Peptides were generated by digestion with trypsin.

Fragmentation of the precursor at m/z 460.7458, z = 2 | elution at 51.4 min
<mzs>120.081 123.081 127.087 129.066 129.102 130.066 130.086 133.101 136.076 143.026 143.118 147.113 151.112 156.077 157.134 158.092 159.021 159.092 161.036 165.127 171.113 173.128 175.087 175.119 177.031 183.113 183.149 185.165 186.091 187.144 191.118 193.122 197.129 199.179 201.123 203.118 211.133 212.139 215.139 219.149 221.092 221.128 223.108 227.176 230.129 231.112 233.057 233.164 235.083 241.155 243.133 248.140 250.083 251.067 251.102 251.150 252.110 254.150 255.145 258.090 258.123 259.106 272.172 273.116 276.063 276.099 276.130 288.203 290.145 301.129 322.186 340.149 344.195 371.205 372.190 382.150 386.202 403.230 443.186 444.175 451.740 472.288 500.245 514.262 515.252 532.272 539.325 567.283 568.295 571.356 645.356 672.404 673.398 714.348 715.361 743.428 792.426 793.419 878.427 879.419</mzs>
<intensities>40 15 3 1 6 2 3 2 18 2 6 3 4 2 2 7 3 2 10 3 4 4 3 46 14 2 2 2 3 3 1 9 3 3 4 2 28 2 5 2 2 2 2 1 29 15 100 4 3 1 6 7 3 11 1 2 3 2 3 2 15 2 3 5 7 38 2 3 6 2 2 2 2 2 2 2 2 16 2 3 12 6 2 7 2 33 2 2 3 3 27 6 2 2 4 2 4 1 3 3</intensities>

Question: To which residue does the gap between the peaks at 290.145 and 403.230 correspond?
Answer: The distance between the peaks is 113.085, which fits the residue mass of leucine or isoleucine (L/I), 113.084.

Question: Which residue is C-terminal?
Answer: Arginine, symbol R.

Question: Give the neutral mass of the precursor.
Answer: With 1.00728 as the proton mass, (m/z − 1.00728) × 2 = 919.477 Da.

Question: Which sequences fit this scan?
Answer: QFIELDR
Assignment confidence: almost certain
Other candidates: n/a

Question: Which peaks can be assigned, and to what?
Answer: 120.081 [imm F]; 158.092 [y(1)-NH3]; 175.119 [y(1)]; 248.140 [a(2)]; 258.123 [b(2)-H2O]; 259.106 [b(2)-NH3]; 273.116 [y(2)-NH3]; 290.145 [y(2)]; 371.205 [b(3)-H2O]; 372.190 [b(3)-NH3]; 386.202 [y(3)-NH3]; 403.230 [y(3)]; 451.740 [precursor-H2O++]; 500.245 [b(4)-H2O]; 514.262 [y(4)-H2O]; 532.272 [y(4)]; 645.356 [y(5)]; 792.426 [y(6)]

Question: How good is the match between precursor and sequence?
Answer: Theoretical m/z = 460.7454, thus error = +0.8 ppm.

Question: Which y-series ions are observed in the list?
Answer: y1, y2, y3, y4, y5 and y6.

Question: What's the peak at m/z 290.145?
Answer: Peak at m/z 290.145, assigned y(2): the last 2 residues (DR), charge 1+.